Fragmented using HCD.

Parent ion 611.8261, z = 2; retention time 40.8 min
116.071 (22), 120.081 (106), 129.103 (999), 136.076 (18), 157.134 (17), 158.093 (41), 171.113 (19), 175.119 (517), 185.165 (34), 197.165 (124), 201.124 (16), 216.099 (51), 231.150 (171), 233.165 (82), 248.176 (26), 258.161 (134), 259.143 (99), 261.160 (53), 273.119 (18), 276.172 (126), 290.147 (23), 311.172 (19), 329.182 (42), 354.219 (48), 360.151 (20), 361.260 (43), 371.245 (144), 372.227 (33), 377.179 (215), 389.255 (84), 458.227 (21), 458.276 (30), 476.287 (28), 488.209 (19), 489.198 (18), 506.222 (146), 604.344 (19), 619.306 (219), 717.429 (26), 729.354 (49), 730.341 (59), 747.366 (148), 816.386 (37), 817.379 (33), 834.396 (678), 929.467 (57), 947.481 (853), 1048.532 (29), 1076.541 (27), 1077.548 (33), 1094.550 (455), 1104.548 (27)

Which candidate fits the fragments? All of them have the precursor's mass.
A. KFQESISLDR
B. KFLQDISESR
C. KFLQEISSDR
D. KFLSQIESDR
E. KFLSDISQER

D, sequence KFLSQIESDR.

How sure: confident
Ion assignments:
| m/z | ion |
|---|---|
| 120.081 | imm F |
| 158.093 | y1-NH3 |
| 175.119 | y1 |
| 201.124 | int. LS |
| 216.099 | int. SQ |
| 233.165 | int. FL-CO |
| 248.176 | a2 |
| 258.161 | b2-H2O |
| 259.143 | b2-NH3 |
| 261.160 | int. FL |
| 273.119 | y2-NH3 |
| 276.172 | b2 |
| 290.147 | y2 |
| 311.172 | int. LSQ-H2O |
| 329.182 | int. LSQ |
| 360.151 | y3-NH3 |
| 361.260 | a3 |
| 371.245 | b3-H2O |
| 372.227 | b3-NH3 |
| 377.179 | y3 |
| 389.255 | b3 |
| 458.227 | int. SQIE |
| 458.276 | b4-H2O |
| 476.287 | b4 |
| 488.209 | y4-H2O |
| 489.198 | y4-NH3 |
| 506.222 | y4 |
| 604.344 | b5 |
| 619.306 | y5 |
| 717.429 | b6 |
| 729.354 | y6-H2O |
| 730.341 | y6-NH3 |
| 747.366 | y6 |
| 816.386 | y7-H2O |
| 834.396 | y7 |
| 929.467 | y8-H2O |
| 947.481 | y8 |
| 1048.532 | b9 |
| 1076.541 | y9-H2O |
| 1077.548 | y9-H2O+i |
| 1094.550 | y9 |